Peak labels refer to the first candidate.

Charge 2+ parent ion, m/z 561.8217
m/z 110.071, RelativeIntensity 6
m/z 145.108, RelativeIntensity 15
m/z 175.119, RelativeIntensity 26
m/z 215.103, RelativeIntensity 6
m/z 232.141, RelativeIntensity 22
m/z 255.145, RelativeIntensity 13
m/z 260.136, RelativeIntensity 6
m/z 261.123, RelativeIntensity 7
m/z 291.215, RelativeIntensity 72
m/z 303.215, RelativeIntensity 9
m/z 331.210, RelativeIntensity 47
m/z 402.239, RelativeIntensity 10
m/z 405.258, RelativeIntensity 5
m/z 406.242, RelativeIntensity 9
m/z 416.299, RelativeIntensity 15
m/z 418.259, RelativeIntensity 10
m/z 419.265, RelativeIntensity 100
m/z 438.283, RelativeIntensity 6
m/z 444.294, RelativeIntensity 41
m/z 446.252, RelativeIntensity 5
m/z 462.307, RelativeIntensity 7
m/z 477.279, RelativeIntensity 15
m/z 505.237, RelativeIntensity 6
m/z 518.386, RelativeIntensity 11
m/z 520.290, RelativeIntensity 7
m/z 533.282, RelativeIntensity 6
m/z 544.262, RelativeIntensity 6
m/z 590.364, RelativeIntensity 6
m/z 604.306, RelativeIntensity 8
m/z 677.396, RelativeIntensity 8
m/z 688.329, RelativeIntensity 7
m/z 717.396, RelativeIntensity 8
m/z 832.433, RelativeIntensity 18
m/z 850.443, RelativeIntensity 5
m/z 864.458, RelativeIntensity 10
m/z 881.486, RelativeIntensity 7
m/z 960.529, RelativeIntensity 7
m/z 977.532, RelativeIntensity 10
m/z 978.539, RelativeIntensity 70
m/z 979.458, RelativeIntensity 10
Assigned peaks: 145.108 (whole tag); 291.215 (y1); 406.242 (y2); 418.259 (a3); 446.252 (b3); 477.279 (y3); 533.282 (b4); 590.364 (y4); 677.396 (y5); 832.433 (b7); 864.458 (y7-17); 881.486 (y7)
Peptide call: [iTRAQ4plex]-PGFSIADK[iTRAQ4plex]
Confidence: very strong
Molecular formula: C46[13C]6H83N11[15N]2O14
Mass error: -3.2 ppm
Backbone bonds with an ion: 6 of 7
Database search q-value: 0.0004
From protein: Large ribosomal subunit protein uL5 (Rpl11, Q9CXW4)

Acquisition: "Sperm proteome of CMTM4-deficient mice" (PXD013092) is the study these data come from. Species: Mus musculus. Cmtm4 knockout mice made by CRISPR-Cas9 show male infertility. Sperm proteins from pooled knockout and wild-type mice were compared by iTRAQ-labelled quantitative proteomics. Recorded for this sample: material: sperm; itraq mix: Cmtm4 knockout and wild type. Proteins were subjected to digestion with trypsin. MS/MS acquired on Q Exactive.